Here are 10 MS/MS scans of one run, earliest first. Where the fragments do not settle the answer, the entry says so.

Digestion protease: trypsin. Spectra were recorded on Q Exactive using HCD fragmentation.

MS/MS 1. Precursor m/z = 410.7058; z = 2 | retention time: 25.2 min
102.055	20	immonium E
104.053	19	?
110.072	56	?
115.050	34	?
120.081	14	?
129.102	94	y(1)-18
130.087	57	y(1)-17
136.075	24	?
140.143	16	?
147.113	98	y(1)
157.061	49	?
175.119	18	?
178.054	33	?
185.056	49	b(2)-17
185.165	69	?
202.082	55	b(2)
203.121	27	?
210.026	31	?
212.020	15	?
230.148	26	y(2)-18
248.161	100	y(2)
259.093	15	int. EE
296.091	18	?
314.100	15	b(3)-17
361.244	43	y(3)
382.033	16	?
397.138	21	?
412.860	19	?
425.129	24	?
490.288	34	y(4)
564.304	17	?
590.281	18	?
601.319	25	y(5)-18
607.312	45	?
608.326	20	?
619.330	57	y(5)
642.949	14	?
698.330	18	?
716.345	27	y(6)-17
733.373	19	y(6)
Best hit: SNEELTK
Chance of being right: 0.95
Modifications: none
Calculated monoisotopic mass: 819.3974 Da
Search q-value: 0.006

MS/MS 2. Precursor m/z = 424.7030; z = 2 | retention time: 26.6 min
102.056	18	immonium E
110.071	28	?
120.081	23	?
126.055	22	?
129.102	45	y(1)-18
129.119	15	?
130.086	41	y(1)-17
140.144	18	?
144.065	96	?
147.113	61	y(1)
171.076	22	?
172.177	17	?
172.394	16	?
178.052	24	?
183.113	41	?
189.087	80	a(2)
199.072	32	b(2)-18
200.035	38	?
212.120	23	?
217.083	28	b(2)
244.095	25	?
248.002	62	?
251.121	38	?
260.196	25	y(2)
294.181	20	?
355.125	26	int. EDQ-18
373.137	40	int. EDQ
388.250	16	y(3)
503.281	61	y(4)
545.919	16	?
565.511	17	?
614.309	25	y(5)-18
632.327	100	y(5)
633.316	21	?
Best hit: DTEDQIK
Chance of being right: 0.80
Close rivals: DTENEIK (confidence 0.10)
The evidence is split between these peptides.

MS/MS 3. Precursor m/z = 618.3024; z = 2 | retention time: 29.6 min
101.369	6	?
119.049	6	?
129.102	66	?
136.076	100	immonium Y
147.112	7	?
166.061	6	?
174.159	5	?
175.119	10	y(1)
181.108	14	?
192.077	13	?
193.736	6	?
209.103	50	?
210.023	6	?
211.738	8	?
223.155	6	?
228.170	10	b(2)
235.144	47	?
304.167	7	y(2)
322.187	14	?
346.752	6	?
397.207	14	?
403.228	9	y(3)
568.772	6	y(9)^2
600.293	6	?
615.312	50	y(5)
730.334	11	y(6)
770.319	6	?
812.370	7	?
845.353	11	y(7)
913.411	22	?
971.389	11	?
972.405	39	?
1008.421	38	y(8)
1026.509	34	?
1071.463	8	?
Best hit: VKYDDPDVER
Chance of being right: 0.90
Modifications: none
Calculated monoisotopic mass: 1234.5830 Da
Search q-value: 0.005

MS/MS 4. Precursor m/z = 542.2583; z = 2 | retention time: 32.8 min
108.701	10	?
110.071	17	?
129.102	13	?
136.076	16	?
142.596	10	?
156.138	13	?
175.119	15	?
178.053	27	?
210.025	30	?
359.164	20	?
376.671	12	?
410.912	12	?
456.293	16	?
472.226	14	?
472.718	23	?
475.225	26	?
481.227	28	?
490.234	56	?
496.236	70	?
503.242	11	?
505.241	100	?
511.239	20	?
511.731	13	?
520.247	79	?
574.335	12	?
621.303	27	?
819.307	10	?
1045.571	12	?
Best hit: no reliable match

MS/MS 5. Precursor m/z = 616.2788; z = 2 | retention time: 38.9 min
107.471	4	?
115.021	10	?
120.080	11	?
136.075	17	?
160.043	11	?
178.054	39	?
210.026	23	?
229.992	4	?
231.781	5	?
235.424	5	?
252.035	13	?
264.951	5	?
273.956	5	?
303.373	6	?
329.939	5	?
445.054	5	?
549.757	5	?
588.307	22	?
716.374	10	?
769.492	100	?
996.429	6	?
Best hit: unassigned

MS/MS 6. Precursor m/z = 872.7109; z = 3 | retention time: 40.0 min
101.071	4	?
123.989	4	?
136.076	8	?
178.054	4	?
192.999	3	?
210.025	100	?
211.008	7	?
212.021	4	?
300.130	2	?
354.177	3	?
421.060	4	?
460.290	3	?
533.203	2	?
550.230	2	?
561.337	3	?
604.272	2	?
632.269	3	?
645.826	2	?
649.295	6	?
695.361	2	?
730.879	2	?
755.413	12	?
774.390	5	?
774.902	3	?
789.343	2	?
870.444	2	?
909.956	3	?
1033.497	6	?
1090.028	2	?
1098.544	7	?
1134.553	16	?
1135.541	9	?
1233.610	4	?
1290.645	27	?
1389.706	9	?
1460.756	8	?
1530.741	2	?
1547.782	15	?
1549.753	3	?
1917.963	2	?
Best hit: no reliable match

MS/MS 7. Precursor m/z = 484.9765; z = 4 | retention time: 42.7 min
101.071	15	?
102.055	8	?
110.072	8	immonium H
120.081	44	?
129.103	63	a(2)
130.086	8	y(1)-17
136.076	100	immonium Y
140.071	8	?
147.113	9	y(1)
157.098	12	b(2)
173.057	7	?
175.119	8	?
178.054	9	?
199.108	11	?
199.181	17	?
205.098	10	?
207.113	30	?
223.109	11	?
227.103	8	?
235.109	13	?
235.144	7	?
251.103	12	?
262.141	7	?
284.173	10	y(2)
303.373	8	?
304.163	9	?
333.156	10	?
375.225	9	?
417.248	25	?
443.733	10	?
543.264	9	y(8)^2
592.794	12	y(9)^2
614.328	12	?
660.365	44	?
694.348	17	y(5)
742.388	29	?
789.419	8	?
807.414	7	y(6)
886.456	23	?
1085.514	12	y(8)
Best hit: GVDGSSSYVDYLC(+57.02)HIHK
Chance of being right: 0.90
Modifications: carbamidomethylation on C13
Calculated monoisotopic mass: 1935.8785 Da
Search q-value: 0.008

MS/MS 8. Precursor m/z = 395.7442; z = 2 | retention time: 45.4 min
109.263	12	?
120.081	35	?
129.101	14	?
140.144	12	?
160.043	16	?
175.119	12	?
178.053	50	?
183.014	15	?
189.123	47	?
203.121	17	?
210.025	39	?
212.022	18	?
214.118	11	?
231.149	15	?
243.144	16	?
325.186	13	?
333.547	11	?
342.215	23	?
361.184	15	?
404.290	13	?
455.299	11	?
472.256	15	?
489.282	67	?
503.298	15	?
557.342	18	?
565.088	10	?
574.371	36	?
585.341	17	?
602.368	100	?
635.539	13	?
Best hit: not identified

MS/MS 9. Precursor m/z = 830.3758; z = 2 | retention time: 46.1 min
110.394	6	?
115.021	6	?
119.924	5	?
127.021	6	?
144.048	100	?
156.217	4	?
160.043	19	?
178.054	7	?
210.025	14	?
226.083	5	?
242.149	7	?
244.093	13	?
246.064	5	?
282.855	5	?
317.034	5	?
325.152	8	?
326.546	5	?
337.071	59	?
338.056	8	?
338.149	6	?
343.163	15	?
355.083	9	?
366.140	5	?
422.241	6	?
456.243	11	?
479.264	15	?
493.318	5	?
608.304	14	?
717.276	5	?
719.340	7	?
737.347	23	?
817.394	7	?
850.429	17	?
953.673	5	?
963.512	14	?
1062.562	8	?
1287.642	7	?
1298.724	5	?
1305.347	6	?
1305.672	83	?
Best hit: none found

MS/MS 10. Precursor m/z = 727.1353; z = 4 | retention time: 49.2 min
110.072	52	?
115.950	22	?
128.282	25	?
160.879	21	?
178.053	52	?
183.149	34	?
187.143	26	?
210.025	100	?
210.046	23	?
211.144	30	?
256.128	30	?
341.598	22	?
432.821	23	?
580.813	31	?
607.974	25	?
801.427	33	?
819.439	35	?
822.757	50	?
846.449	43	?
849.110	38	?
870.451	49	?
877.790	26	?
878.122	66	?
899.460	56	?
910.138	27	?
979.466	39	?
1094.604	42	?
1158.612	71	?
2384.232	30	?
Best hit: no reliable match